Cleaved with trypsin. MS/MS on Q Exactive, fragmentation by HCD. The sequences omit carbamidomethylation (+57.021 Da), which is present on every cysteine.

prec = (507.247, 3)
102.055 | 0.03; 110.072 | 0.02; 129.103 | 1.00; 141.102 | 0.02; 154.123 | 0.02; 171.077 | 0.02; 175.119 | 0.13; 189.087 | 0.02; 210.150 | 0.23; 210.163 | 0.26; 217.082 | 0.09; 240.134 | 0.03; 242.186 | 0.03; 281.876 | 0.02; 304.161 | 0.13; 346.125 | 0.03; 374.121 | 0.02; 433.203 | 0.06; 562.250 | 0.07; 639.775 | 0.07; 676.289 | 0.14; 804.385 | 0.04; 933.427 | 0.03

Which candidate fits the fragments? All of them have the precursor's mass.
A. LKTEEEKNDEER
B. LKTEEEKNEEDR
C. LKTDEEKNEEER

Option C: LKTDEEKNEEER. For the b and y ions, the match counts are 5 for A, 3 for B and 9 for C.

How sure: 0.98
Peak assignments: {"y_1 +R": 175.119, "y_2 +E": 304.161, "y_3 +E": 433.203, "y_4 +E": 562.250, "y_5 +N": 676.289, "y_6 +K": 804.385, "y_7 +E": 933.427, "y_10(2+) +TDE": 639.775, "b_2 +LK": 242.186, "internal TDE": 346.125, "internal DEE": 374.121, "immonium E": 102.055}